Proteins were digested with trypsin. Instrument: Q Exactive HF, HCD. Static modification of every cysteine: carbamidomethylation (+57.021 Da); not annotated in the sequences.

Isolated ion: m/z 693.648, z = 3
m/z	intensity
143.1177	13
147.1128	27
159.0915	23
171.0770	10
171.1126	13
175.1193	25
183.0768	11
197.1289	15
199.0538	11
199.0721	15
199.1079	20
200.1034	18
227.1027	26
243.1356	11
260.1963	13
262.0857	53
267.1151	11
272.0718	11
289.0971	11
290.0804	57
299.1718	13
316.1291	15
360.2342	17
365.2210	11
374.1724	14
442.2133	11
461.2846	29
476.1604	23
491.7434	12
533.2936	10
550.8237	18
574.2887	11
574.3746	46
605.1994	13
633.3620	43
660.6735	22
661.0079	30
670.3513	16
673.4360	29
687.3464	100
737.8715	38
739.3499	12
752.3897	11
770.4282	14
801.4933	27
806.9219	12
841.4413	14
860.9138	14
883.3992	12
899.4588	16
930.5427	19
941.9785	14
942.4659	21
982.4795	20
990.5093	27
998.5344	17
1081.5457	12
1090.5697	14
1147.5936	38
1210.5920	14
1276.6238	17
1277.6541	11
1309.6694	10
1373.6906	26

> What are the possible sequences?
CEWETPEGCEQVLTGKR (99%)

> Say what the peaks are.
- imm(W), 159.0915
- int(TP-CO), 171.1126
- y1+, 175.1193
- int(TP), 199.1079
- int(PE), 227.1027
- a2+, 262.0857
- b2-H2O+, 272.0718
- b2+, 290.0804
- int(EW), 316.1291
- y3+, 360.2342
- y4+, 461.2846
- b3+, 476.1604
- y5+, 574.3746
- b4+, 605.1994
- y6+, 673.4360
- y12++, 687.3464
- y13++, 737.8715
- y7+, 801.4933
- y8+, 930.5427
- y9+, 1090.5697
- y10+, 1147.5936
- y11+, 1276.6238
- y12+, 1373.6906

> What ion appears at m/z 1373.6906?
The peak at m/z 1373.6906 comes from y12+, that is, the last 12 residues (PEGCEQVLTGKR), charge 1+.

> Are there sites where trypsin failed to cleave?
No cut occurred after K16, so the count is 1.

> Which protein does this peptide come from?
C4b-binding protein alpha chain (C4BPA, P04003), residues 538 to 554.